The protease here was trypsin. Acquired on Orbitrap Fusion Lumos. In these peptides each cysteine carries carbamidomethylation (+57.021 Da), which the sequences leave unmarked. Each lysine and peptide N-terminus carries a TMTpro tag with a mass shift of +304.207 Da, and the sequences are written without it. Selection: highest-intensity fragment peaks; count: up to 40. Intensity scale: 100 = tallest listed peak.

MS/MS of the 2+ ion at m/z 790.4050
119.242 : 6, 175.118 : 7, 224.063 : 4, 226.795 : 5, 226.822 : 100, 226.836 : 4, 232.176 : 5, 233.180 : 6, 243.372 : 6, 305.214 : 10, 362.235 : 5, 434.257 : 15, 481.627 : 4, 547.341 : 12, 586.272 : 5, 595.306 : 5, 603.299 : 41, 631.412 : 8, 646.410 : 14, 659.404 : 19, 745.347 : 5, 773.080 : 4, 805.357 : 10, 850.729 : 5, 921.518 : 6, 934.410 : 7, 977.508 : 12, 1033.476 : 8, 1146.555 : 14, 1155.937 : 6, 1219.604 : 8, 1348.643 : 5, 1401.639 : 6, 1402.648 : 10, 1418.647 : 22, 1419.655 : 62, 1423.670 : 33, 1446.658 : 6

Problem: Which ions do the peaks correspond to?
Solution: y1+ at 175.118, y4+ at 603.299, y6+ at 805.357, y7+ at 934.410, y8+ at 1033.476, y9+ at 1146.555, b1+ at 434.257, b2+ at 547.341, b3+ at 646.410, b6+ at 977.508, b8+ at 1219.604, y4-NH3+ at 586.272, intact tag at 305.214

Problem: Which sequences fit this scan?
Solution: ELVESDQNWR (99%)

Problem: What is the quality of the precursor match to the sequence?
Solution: The calculated m/z equals 790.4054; accordingly, the error equals -0.5 ppm.

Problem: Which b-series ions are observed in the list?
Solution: b1, b2, b3, b6 and b8.

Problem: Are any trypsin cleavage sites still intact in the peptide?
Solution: No.